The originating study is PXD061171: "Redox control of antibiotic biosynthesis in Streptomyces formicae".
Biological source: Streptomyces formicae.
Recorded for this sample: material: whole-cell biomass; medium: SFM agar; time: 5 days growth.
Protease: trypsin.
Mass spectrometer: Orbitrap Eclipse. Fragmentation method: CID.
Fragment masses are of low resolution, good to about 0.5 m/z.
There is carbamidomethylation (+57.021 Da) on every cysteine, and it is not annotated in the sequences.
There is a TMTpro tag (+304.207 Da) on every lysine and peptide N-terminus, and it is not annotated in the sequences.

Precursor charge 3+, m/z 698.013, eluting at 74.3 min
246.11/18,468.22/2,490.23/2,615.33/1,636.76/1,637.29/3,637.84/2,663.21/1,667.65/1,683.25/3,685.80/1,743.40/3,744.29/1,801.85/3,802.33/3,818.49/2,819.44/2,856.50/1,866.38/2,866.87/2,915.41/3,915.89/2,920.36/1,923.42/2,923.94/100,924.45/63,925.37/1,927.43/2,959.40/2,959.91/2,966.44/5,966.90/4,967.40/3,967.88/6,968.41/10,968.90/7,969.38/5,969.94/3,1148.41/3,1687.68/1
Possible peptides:
1. YFQIAPCFRDEDAR	99%
Chemical formula: C87[13C]7H139N23[15N]2O27S
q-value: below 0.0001
Organism: Streptomyces formicae
Order not shown by the fragments: Y1-F2, Q3-I4, A5-D10
Peak labels:
- y2, 246.11
- y4, 490.23
- b2, 615.33
- b10++, 802.33
- b4, 856.50
- b11++, 866.38
- b12++, 923.94
- b13++, 959.91
- y9-NH3, 1148.41